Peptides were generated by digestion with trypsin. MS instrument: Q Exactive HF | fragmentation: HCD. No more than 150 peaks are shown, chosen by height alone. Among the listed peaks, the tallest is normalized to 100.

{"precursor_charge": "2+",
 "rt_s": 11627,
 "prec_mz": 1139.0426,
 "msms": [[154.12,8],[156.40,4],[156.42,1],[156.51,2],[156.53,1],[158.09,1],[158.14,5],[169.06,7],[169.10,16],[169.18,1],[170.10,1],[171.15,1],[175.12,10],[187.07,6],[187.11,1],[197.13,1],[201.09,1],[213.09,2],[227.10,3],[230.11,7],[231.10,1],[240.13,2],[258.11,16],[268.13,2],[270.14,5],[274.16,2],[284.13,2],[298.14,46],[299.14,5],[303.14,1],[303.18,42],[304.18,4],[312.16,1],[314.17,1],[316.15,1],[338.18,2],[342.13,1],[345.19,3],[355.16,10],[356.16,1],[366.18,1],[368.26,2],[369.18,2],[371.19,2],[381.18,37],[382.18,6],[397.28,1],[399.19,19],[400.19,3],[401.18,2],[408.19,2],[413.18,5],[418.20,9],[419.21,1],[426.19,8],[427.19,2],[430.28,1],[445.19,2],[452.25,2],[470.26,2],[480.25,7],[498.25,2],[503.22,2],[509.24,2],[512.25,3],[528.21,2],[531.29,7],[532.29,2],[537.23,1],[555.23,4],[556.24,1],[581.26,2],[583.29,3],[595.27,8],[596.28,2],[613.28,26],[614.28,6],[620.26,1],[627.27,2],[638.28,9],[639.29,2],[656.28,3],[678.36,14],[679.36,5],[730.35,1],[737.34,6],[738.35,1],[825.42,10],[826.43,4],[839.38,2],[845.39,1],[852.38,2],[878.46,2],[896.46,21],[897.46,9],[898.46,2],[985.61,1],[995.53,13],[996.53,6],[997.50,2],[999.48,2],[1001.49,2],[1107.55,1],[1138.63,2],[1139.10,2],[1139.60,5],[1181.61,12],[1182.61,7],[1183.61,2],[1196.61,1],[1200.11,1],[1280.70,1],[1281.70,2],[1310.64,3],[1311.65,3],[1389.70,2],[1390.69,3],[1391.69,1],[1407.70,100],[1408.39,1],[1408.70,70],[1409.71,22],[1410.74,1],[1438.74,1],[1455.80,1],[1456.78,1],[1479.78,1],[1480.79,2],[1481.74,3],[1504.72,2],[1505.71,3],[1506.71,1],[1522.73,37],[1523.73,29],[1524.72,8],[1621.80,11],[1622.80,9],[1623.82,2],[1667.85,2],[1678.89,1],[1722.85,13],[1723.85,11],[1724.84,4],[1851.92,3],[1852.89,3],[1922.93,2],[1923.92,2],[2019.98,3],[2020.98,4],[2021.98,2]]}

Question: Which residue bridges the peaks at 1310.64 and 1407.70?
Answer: The match is proline (P): gap 97.06, residue mass 97.05.

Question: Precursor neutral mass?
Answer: 2276.071 Da, obtained as 2 × (m/z − 1.00728).

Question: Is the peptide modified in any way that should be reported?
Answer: Yes, acetylation on the N-terminus.

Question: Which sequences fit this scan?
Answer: (ac)-SGAPAETVDPEWVAFFIDGAR
How sure: 0.99
Alternative assignments: none

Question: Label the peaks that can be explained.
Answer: 175.12 -> y1, 303.18 -> y3, 418.20 -> y4, 531.29 -> y5, 678.36 -> y6, 825.42 -> y7, 896.46 -> y8, 995.53 -> y9, 1181.61 -> y10, 1310.64 -> y11, 1407.70 -> y12, 1522.73 -> y13, 1621.80 -> y14, 1722.85 -> y15, 1922.93 -> y17, 2019.98 -> y18, 187.07 -> b2, 258.11 -> b3, 355.16 -> b4, 426.19 -> b5, 656.28 -> b7, 158.09 -> y1-NH3, 401.18 -> y4-NH3, 878.46 -> y8-H2O, 1389.70 -> y12-H2O, 1390.69 -> y12-NH3, 1504.72 -> y13-H2O, 1505.71 -> y13-NH3, 1001.49 -> y18-H2O^2+, 169.06 -> b2-H2O, 408.19 -> b5-H2O, 537.23 -> b6-H2O, 638.28 -> b7-H2O, 737.34 -> b8-H2O, 852.38 -> b9-H2O, 230.11 -> a3, 169.10 -> internal AP, 201.09 -> internal AE, 213.09 -> internal DP, 227.10 -> internal PE, 231.10 -> internal ET, 240.13 -> internal APA, 298.14 -> internal PAE, 312.16 -> internal VDP, 316.15 -> internal TVD, 342.13 -> internal DPE, 366.18 -> internal AFF, 369.18 -> internal APAE, 399.19 -> internal PAET, 413.18 -> internal PEW, 445.19 -> internal ETVD, 498.25 -> internal PAETV, 512.25 -> internal PEWV, 528.21 -> internal DPEW, 583.29 -> internal PEWVA, 613.28 -> internal PAETVD, 730.35 -> internal PEWVAF, 170.10 -> internal AP iso1, 299.14 -> internal PAE iso1, 304.18 -> y3 iso1, 356.16 -> b4 iso1, 400.19 -> internal PAET iso1, 419.21 -> y4 iso1, 532.29 -> y5 iso1, 614.28 -> internal PAETVD iso1, 679.36 -> y6 iso1, 738.35 -> b8-H2O iso1, 826.43 -> y7 iso1, 897.46 -> y8 iso1, 898.46 -> y8 iso2, 996.53 -> y9 iso1, 1182.61 -> y10 iso1, 1183.61 -> y10 iso2, 1311.65 -> y11 iso1, 1391.69 -> y12-NH3 iso1, 1408.70 -> y12 iso1, 1409.71 -> y12 iso2, 1506.71 -> y13-NH3 iso1, 1523.73 -> y13 iso1, 1622.80 -> y14 iso1, 1623.82 -> y14 iso2, 1723.85 -> y15 iso1, 1724.84 -> y15 iso2, 2020.98 -> y18 iso1, 2021.98 -> y18 iso2

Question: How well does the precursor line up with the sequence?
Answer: -1.9 ppm, based on a calculated m/z of 1139.0448.

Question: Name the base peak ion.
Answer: m/z 1407.70, ion y12, the last 12 residues (PEWVAFFIDGAR), charge 1+.

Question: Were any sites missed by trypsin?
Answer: No, none.

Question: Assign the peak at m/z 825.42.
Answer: That's y7 at m/z 825.42, in other words the last 7 residues (FFIDGAR), charge 1+.